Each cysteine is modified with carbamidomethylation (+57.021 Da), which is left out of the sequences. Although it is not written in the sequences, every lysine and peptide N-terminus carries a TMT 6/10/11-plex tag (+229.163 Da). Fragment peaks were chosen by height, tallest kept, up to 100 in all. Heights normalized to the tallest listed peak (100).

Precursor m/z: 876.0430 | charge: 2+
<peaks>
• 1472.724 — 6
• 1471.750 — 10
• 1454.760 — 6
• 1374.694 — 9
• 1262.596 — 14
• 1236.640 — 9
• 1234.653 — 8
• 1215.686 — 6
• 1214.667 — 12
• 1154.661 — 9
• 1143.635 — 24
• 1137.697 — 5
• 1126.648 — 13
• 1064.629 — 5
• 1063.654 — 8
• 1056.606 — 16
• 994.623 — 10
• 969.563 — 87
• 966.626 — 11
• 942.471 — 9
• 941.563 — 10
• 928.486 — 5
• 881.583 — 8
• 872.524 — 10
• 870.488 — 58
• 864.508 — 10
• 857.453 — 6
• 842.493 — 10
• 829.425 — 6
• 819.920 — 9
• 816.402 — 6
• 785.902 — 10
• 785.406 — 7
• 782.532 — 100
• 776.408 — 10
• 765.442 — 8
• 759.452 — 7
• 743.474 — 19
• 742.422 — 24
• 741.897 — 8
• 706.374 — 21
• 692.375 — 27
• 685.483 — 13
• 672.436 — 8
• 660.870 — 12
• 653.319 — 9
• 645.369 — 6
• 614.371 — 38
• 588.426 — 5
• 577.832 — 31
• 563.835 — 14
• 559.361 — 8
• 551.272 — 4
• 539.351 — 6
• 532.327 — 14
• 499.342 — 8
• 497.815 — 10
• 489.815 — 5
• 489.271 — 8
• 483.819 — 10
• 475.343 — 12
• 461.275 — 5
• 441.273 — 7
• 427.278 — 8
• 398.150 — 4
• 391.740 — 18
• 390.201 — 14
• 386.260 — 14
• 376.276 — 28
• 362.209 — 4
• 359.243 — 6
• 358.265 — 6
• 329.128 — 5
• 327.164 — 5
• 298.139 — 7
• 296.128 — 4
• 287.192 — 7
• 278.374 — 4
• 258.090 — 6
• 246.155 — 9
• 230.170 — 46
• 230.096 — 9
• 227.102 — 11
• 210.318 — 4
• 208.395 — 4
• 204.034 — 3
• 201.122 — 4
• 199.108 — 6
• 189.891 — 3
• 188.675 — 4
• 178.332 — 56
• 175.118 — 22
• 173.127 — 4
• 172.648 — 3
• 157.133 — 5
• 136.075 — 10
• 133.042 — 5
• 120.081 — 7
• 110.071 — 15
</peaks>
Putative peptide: GVLDQQVPPLVK
Posterior probability: 0.99
Close rivals: none in contention
Modified residues: only the fixed ones; Calculated mass: 1750.0759 Da; Precursor error: -2.5 ppm; Share of listed intensity explained: 37%; Bond coverage: 11 of 11; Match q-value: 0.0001
What each peak is:
ion	m/z
intact tag	230.170
b1	287.192
a2	358.265
y1-NH3	359.243
y1	376.276
b2	386.260
y2	475.343
b3	499.342
y3	588.426
b4	614.371
y4	685.483
b5	742.422
y5	782.532
a6	842.493
b6	870.488
a7	941.563
b7	969.563
Another precursor seems to contribute: GLRPEVICPCASSPEALTVAIR [z=3] - y1 175.118, y6 672.436, y7 743.474, y8 872.524, b7 994.623, y10 1056.606, y11 1143.635, b8 1154.661, y12 1214.667, y14 1471.750

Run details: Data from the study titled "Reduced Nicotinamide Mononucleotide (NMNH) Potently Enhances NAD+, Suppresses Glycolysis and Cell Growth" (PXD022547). The sample analysed here came from Homo sapiens. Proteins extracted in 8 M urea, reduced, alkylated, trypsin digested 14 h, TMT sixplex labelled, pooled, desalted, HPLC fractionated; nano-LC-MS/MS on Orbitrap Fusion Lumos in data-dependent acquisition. Conditions of this sample: material: cultured cells. Proteins were digested with trypsin. Peptides were fragmented with HCD and the spectra were recorded on Orbitrap Fusion Lumos.